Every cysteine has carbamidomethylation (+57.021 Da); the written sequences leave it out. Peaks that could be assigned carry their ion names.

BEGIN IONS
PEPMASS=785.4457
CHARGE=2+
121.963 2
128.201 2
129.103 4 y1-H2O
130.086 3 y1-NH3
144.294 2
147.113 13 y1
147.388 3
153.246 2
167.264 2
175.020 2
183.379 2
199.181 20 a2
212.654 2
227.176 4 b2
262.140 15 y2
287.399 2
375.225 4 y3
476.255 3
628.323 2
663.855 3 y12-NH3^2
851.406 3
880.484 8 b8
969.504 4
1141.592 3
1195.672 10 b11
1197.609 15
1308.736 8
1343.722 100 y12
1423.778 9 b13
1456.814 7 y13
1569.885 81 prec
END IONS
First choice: LLPADRVDLTTLDK
Estimated probability: 90%
PTMs: none
Elemental formula: C69H120N18O23
Share of listed intensity explained: 83%
Bonds covered: 6 of 13
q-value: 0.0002
Taxon: Trichoplusia ni
Measured neutral mass: 1568.877 Da
Order not fixed by the main ion series: P3-D8, L9-T11

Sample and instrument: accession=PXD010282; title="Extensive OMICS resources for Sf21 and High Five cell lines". The study covers Spodoptera frugiperda and Trichoplusia ni. Sample details: strain: High Five; material: cells; extract: tryptic peptides, high pH reversed-phase prefractionated; method: MaxQuant Andromeda peak list, HCD FTMS. Protein cleavage by trypsin. Note that fragments of known charge are reported as if singly charged.